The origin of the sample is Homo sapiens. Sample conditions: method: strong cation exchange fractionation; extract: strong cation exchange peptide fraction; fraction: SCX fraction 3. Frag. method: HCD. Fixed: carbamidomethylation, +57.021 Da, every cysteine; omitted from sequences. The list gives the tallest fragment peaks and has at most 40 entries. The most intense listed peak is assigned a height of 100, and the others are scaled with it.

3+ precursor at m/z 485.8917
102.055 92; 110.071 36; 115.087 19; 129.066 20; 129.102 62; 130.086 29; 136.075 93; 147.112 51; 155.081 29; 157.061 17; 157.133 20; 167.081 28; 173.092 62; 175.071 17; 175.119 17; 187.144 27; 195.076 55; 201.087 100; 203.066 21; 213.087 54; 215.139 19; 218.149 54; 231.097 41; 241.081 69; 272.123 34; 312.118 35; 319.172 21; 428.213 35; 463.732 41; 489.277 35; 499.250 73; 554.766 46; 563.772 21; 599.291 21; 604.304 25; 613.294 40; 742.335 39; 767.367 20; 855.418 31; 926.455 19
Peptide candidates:
1. EEAEAALEHEEAK [99%]
PTMs: none; Chemical formula: C60H94N16O26; Calculated monoisotopic mass: 1454.6525 Da; Protein's organism: Homo sapiens
Peak annotations:
102.055 92 a1; 110.071 36 imm H; 115.087 19 n/a; 129.066 20 n/a; 129.102 62 y1-H2O; 130.086 29 y1-NH3; 136.075 93 n/a; 147.112 51 y1; 155.081 29 n/a; 157.061 17 n/a; 157.133 20 n/a; 167.081 28 n/a; 173.092 62 int EA-CO; 175.071 17 n/a; 175.119 17 n/a; 187.144 27 n/a; 195.076 55 n/a; 201.087 100 int EA; 203.066 21 n/a; 213.087 54 n/a; 215.139 19 n/a; 218.149 54 y2; 231.097 41 a2; 241.081 69 b2-H2O; 272.123 34 int AEA; 312.118 35 b3-H2O; 319.172 21 n/a; 428.213 35 y7++; 463.732 41 y8++; 489.277 35 n/a; 499.250 73 y9++; 554.766 46 y10-H2O++; 563.772 21 y10++; 599.291 21 y11++; 604.304 25 n/a; 613.294 40 y5; 742.335 39 y6; 767.367 20 n/a; 855.418 31 y7; 926.455 19 y8